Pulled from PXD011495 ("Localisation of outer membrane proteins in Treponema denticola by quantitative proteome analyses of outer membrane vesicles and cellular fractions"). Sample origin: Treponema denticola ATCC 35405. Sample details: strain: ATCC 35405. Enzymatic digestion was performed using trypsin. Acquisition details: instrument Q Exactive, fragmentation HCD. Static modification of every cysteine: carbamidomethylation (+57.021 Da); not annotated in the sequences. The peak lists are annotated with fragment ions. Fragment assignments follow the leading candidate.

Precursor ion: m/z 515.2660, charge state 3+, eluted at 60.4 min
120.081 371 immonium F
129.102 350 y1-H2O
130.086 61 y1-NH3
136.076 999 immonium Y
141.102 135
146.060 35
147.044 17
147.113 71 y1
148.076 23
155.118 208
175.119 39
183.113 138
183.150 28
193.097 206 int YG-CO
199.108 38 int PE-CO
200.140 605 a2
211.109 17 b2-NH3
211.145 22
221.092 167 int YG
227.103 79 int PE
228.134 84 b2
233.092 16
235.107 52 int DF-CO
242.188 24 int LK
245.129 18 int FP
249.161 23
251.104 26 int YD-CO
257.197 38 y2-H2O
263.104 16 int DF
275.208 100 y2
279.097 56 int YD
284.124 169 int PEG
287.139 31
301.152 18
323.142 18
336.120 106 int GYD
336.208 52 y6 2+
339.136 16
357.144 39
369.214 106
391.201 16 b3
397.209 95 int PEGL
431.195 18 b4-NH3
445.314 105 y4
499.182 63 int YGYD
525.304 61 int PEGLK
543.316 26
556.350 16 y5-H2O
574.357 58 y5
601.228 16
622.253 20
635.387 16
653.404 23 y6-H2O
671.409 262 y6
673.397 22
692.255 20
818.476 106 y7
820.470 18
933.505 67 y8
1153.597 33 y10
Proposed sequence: NIYGYDFPEGLKK [99%]
Modified residues: none
Molecular formula: C73H106N16O21
Monoisotopic mass: 1542.7718 Da
Precursor mass error: +2.8 ppm
Cleavages seen: 9 of 12
Protein: Phosphoribosylaminoimidazole-succinocarboxamide synthase (purC, Q73PW0)
Position in protein: 123-135
Organism: Treponema denticola
Order not shown by the fragments: N1-I2, G4-Y5, G10-L11